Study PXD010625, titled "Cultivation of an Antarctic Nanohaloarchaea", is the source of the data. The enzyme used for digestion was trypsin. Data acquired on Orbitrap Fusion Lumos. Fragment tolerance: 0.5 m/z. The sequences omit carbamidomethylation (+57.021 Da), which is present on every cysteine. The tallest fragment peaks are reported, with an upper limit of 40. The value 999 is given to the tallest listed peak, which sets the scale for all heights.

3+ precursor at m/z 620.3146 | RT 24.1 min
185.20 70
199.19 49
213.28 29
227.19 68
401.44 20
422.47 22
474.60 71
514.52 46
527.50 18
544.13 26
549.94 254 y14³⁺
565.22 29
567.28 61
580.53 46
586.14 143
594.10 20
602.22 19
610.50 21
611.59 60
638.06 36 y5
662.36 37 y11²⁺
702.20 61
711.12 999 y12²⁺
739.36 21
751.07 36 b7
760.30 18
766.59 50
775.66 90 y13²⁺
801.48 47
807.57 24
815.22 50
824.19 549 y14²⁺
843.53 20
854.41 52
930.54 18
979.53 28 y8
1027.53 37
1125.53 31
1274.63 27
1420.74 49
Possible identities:
  VIPEPTNEGQRYQAEK (0.90)
Modifications: none
Monoisotopic mass: 1857.9221 Da
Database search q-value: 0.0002
Residues whose order the peaks leave open: V1-I2, T6-N7, G9-R11, Y12-K16